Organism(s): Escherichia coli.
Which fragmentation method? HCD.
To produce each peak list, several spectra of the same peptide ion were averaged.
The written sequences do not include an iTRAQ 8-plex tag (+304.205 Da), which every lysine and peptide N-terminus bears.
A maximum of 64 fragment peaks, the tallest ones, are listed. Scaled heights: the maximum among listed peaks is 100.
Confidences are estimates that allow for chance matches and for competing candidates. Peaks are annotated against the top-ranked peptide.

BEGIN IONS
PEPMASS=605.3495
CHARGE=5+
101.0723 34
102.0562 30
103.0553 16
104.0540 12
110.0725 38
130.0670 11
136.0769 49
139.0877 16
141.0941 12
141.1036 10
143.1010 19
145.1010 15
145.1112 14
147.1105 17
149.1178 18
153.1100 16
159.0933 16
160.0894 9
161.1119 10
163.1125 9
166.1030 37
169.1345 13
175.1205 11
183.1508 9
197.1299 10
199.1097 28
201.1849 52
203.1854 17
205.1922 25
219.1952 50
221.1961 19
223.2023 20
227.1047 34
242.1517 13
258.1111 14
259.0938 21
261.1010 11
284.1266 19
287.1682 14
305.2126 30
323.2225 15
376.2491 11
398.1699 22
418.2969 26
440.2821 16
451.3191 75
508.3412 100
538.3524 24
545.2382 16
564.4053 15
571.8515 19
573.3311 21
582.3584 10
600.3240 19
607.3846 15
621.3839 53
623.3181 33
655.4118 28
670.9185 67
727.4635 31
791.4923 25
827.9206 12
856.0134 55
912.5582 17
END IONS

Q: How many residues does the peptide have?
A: Number of residues: 21.

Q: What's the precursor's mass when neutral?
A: That works out to 3021.711 Da: (m/z − 1.00728) × 5.

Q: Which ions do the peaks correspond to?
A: 101.0723 -> imm(Q); 102.0562 -> imm(E); 284.1266 -> int PEG; 305.2126 -> whole tag; 398.1699 -> int PEGN; 451.3191 -> y1; 508.3412 -> y2; 545.2382 -> int PEGNF; 571.8515 -> b7^2+; 600.3240 -> y8^2+; 621.3839 -> b8^2+; 655.4118 -> y3; 670.9185 -> b9^2+; 727.4635 -> b10^2+; 791.4923 -> b11^2+; 856.0134 -> b12^2+; 912.5582 -> b13^2+

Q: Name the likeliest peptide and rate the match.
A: TIEQRPLVVLQEIPEGNFFGK (prob. 98%)